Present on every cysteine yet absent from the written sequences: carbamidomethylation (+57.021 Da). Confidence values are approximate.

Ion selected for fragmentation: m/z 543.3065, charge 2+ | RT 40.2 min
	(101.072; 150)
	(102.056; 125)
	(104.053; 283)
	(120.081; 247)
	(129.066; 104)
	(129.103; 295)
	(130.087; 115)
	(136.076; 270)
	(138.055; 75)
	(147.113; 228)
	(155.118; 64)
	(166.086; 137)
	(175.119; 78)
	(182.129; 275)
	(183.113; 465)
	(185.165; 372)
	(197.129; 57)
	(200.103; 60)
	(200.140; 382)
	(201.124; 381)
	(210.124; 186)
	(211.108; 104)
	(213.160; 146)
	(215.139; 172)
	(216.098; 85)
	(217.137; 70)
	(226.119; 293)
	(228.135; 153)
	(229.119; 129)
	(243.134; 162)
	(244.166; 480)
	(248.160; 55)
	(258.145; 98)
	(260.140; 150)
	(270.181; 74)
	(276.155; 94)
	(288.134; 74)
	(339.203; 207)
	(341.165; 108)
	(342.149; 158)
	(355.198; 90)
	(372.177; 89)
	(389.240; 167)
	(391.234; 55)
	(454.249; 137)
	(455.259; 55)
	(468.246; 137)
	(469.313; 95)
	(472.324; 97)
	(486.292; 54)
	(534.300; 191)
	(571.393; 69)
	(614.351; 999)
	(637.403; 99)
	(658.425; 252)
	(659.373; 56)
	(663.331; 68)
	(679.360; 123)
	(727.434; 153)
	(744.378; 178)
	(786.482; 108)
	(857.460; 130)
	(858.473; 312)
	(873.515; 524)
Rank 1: QVMLPQIEK
ID confidence: 0.99
Competing matches: n/a
Modifications: none | Molecular formula: C48H84N12O14S | Calculated monoisotopic mass: 1084.5951 Da | Precursor mass error: +3.1 ppm | Intensity explained: 43% | Bond coverage: 6 of 8 | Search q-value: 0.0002
Fragment assignments: 101.072 [a1], 102.056 [immonium E], 104.053 [immonium M], 129.103 [y1-H2O], 130.087 [y1-NH3], 147.113 [y1], 200.140 [a2], 210.124 [b2-H2O], 211.108 [b2-NH3], 228.135 [b2], 258.145 [y2-H2O], 276.155 [y2], 339.203 [int. LPQ], 341.165 [b3-H2O], 342.149 [b3-NH3], 389.240 [y3], 454.249 [b4-H2O], 468.246 [int. PQIE], 534.300 [precursor-H2O++], 614.351 [y5], 679.360 [b6-H2O], 727.434 [y6], 858.473 [y7]
Likely also present: VISQSVAILR, charge 2, m/z 543.34; its peaks: 175.119 [y1], 213.160 [b2], 472.324 [y4], 571.393 [y5], 658.425 [y6], 786.482 [y7], 873.515 [y8]

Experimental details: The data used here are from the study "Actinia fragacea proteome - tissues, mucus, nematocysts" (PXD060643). Sample from Actinia fragacea. Experimental condition: extract: SDT buffer protein extract, trypsin digest. The protease here was trypsin. Instrument: Q Exactive HF, HCD.